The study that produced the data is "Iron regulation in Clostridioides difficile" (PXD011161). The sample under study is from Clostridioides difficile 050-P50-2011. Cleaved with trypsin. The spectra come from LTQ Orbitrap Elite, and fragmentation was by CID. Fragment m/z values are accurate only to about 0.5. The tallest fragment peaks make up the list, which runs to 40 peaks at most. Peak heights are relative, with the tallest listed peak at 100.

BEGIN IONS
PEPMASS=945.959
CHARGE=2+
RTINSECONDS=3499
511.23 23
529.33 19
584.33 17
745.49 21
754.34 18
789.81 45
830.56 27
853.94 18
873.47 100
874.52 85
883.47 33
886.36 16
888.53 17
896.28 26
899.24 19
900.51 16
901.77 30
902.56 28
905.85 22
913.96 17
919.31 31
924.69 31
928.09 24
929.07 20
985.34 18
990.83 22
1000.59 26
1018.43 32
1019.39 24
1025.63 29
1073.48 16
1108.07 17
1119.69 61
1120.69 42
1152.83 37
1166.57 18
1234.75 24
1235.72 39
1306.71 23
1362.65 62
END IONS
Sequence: EAEQAGADFVGAEELVQK
Conf.: high, 90%
Competing matches: n/a
Modified residues: none; Theoretical neutral mass: 1889.9007 Da; Intensity explained: 38%; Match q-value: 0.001; Protein match: Large ribosomal subunit protein uL1 (rplA, Q18CE9); Species: Clostridioides difficile; Precursor neutral mass: 1889.903 Da
Peak annotations:
745.49  y6
873.47  y8
1119.69  y10
1234.75  y11
1362.65  y13
529.33  b5
919.31  b9
1018.43  b10
511.23  b5-H2O
754.34  b8-H2O
1019.39  b10 13C
1120.69  y10 13C